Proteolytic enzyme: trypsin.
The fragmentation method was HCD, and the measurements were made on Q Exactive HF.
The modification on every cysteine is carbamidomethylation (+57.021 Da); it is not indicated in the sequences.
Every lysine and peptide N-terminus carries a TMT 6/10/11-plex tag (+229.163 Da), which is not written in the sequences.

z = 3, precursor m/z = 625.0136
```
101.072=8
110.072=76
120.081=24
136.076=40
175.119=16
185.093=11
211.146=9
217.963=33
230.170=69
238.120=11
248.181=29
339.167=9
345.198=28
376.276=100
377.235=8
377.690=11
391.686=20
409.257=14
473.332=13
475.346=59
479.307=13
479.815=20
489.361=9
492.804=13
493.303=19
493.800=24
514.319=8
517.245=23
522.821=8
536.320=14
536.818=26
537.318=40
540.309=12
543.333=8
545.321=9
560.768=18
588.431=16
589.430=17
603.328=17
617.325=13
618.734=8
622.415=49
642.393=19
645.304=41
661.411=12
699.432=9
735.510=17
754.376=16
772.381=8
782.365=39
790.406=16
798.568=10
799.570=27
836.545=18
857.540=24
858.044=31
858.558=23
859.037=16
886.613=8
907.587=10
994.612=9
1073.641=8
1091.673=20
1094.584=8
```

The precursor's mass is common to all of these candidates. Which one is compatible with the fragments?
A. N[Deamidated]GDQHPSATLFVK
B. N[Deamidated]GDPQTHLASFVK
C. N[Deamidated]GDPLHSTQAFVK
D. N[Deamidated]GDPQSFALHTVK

Which one? A, N[Deamidated]GDQHPSATLFVK. Matched b and y ion counts: 12 for A, 5 for B, 5 for C and 5 for D.

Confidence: almost certain, 99%
Labelled peaks:
* 101.07 = imm. Q
* 110.07 = imm. H
* 120.08 = imm. F
* 185.09 = internal PS
* 230.17 = intact tag
* 345.20 = b1
* 376.28 = y1
* 391.69 = b5^2
* 475.35 = y2
* 517.25 = b3
* 560.77 = b9-18^2
* 622.42 = y3
* 645.30 = b4
* 782.37 = b5
* 836.55 = y5
* 907.59 = y6
* 994.61 = y7
* 1091.67 = y8